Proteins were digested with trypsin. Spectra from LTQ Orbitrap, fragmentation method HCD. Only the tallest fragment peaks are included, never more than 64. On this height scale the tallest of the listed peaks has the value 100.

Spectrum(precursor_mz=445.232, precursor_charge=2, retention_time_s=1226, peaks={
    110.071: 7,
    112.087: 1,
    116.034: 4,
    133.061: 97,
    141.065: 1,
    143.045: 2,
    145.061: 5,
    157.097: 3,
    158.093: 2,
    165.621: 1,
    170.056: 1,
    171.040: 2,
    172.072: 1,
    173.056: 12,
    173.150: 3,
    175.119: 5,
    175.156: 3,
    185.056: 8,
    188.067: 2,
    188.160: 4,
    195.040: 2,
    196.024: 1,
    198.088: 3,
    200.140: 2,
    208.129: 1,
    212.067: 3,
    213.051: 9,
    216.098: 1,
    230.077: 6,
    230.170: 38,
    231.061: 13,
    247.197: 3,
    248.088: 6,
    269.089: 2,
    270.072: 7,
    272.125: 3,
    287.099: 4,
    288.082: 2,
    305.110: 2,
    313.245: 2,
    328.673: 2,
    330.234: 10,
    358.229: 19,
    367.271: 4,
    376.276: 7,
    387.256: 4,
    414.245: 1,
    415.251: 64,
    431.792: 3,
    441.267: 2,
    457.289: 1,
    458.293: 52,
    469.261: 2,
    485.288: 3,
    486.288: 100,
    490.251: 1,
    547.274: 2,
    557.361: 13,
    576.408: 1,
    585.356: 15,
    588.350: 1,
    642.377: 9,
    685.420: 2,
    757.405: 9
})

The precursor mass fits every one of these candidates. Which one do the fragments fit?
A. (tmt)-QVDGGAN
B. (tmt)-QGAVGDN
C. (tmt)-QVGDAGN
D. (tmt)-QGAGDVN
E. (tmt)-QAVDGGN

B, (tmt)-QGAVGDN.

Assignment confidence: confident
Identified fragments:
y(1)-NH3	116.034
y(1)	133.061
internal GD-CO	145.061
internal VG	157.097
internal GD	173.056
y(2)-H2O	230.077
intact tag	230.170
y(2)-NH3	231.061
y(2)	248.088
internal VGD	272.125
y(3)-H2O	287.099
y(3)-NH3	288.082
y(3)	305.110
a(1)	330.234
b(1)	358.229
a(2)	387.256
b(2)	415.251
a(3)	458.293
b(3)-NH3	469.261
b(3)	486.288
a(4)	557.361
b(4)	585.356
b(5)	642.377
b(6)	757.405